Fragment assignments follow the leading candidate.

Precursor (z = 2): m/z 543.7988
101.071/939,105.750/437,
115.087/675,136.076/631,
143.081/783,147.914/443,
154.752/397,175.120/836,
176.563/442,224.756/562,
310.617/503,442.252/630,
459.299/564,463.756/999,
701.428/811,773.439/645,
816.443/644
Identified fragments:
y1 +R: 175.120
y3 +IK[+43.0058]: 459.299
y5 +EL: 701.428
y6 +D: 816.443
b2 +AA: 143.081
y7-H2O++: 463.756
a2: 115.087
imm Q: 101.071
Sequence: AAQDELIK[+43.0058]R
Confidence in the match: 0.90
Other candidates: -
Bonds covered: 5 of 8

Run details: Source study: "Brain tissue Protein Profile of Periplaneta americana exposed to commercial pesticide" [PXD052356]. The sample was prepared from Periplaneta americana. Proteome of brain tissue from American cockroaches killed by exposure to a commercial pesticide (Laxman Rekha) was profiled to identify proteins expressed under pesticide stress. A single pooled brain lysate from treated insects was analysed. Conditions of this sample: material: brain tissue; treatment: commercial pesticide (Laxman Rekha). Digestion was done with trypsin. Note that the data were acquired on Q Exactive with HCD fragmentation.